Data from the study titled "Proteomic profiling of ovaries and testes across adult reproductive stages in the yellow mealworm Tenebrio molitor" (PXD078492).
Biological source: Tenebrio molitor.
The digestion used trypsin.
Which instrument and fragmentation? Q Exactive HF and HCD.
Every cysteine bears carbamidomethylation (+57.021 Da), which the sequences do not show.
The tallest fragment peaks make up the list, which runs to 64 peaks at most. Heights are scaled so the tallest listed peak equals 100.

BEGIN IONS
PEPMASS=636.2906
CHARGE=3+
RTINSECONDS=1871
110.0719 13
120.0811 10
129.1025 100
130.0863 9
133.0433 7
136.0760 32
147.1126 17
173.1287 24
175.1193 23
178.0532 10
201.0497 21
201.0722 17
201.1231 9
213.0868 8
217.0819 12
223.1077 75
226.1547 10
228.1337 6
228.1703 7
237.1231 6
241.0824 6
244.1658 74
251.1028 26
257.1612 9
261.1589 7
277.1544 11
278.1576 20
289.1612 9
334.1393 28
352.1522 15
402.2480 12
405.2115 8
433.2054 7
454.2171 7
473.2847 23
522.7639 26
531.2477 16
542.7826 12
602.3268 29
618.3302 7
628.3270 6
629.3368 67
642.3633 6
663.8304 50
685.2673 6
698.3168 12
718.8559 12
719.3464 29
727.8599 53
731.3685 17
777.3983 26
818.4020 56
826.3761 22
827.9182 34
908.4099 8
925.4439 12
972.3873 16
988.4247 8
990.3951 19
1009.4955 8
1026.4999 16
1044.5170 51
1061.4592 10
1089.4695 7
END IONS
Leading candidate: EECRQETGVSEEAINR
P(correct): 99%
Could also be: none found
Elemental formula: C74H123N25O32S; Error: +0.7 ppm; Observed mass: 1905.850 Da
Fragment matches: immonium C(cam) at 133.0433; y1 at 175.1193; b2-H2O at 241.0824; y2 at 289.1612; y3 at 402.2480; y4 at 473.2847; y5 at 602.3268; b5-H2O at 685.2673; y6 at 731.3685; y7 at 818.4020; b8-H2O at 972.3873; b8 at 990.3951; b9 at 1089.4695